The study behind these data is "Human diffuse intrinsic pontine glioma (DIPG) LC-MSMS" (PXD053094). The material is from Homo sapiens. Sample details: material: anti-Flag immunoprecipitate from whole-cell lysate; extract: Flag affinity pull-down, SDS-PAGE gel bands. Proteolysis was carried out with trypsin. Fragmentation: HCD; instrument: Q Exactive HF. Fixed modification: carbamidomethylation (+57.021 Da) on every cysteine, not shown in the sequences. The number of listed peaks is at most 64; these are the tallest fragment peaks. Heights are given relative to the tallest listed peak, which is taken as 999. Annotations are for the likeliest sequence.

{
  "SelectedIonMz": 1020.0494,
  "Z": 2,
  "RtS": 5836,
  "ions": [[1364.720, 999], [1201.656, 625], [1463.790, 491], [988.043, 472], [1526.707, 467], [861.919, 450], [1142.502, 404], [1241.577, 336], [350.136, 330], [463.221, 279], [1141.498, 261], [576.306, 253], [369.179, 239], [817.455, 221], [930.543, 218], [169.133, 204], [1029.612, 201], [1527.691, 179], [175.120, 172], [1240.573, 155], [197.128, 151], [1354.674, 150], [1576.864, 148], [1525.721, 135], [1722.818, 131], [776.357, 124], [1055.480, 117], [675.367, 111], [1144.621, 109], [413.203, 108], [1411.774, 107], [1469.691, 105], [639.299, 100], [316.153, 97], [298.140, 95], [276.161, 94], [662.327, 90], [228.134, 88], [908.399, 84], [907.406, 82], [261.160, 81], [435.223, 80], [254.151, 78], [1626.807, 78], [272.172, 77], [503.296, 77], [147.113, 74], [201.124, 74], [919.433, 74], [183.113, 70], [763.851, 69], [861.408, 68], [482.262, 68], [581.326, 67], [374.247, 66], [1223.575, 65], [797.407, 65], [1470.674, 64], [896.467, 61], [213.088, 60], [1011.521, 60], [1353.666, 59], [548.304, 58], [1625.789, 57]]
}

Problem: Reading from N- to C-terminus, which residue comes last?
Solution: Arginine (R).

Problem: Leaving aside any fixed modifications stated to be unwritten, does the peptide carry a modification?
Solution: The answer is no.

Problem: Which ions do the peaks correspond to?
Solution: 175.120 y1 +R | 503.296 y4 +NIT | 817.455 y7 +SNI | 930.543 y8 +I | 1029.612 y9 +V | 1201.656 y11 +GD | 1364.720 y12 +Y | 1463.790 y13 +V | 1576.864 y14 +L | 350.136 b3 +SDF | 463.221 b4 +L | 576.306 b5 +L | 675.367 b6 +V | 435.223 a4 | 183.113 internal-IS-H2O | 201.124 internal-IS | 228.134 internal-NI | 261.160 internal-FL | 374.247 internal-FLL

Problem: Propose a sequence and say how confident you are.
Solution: {"SDFLLVYGDVISNINITR": "secure, 99%"}